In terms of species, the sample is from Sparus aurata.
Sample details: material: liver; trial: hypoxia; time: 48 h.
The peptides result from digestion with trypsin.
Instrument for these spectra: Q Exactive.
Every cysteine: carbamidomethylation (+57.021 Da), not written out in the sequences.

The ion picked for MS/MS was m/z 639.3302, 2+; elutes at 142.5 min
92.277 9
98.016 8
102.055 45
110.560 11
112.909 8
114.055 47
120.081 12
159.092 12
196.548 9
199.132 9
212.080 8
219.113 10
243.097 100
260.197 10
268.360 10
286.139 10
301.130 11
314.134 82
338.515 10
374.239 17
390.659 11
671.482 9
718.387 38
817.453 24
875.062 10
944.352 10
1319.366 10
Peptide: [Acetyl]-AEAFVGTWNLK, probability 99%
Monoisotopic mass: 1276.6452 Da | Mass error: +0.5 ppm | Backbone bonds with an ion: 7 of 10
Peak annotations:
- 260.197: y2+ +LK
- 374.239: y3+ +N
- 718.387: y6+ +GTW
- 817.453: y7+ +V
- 114.055: b1+ +[Acetyl]-A
- 243.097: b2+ +E
- 314.134: b3+ +A
- 286.139: a3+
- 219.113: int AF
- 301.130: int WN
- 102.055: immonium E
- 120.081: immonium F
- 159.092: immonium W